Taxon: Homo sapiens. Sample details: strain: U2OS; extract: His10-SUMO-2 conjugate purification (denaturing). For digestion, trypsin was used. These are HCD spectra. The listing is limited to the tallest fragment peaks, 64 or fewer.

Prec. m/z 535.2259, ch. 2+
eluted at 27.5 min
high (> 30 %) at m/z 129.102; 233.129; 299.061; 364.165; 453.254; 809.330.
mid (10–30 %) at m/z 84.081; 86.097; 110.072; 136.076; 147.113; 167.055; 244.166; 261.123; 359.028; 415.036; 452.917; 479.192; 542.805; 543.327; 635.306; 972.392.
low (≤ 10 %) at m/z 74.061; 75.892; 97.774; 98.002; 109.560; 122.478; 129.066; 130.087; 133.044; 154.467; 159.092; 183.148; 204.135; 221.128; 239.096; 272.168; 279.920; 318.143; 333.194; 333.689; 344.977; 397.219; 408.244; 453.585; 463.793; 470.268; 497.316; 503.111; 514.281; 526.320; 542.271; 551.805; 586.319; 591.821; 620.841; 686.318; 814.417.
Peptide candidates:
1. PYGC(cam)IDC(cam)GK, probability 65%
2. PYGC(cam)DLC(cam)GK, probability 30%
More than one sequence is compatible with the scan.
Neutral mass: 1068.437 Da
Peak assignments under the best match: 147.113 y1; 204.135 y2; 364.165 y3; 479.192 y4; 809.330 y7; 972.392 y8; 261.123 b2; 318.143 b3; 129.102 y1-H2O; 130.087 y1-NH3; 233.129 a2; 84.081 immonium K-NH3; 86.097 immonium L/I; 133.044 immonium C(cam); 136.076 immonium Y